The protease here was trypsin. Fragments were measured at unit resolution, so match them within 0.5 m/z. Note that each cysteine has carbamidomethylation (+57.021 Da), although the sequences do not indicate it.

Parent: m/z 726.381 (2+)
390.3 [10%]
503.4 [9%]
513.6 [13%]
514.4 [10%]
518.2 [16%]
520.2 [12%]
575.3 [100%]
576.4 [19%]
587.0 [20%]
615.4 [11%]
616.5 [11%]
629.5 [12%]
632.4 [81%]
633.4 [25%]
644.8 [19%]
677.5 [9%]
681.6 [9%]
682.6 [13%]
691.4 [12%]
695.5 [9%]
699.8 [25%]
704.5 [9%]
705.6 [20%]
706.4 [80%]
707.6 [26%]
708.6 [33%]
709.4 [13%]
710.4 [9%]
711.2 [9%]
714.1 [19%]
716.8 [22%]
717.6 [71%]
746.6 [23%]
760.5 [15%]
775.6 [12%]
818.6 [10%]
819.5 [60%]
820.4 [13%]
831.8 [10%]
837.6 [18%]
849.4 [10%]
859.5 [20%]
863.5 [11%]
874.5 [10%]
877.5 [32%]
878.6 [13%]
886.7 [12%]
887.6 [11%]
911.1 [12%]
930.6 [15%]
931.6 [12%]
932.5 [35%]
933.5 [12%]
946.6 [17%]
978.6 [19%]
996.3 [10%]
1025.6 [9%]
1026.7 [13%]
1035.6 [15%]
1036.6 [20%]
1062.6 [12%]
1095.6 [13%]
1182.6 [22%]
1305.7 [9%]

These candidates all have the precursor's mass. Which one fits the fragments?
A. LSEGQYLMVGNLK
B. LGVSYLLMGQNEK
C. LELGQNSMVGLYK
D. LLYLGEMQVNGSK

Best fit: B

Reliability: 0.99
Peak annotations: 390.3 is y3; 518.2 is y4; 520.2 is b5; 575.3 is y5; 576.4 is y5 isotope; 615.4 is b6-H2O; 632.4 is y11-H2O 2+; 706.4 is y6; 707.6 is y6 isotope; 717.6 is precursor-H2O 2+; 746.6 is b7; 819.5 is y7; 820.4 is y7 isotope; 859.5 is b8-H2O; 877.5 is b8; 878.6 is b8 isotope; 932.5 is y8; 933.5 is y8 isotope; 1062.6 is b10; 1095.6 is y9; 1182.6 is y10; 1305.7 is b12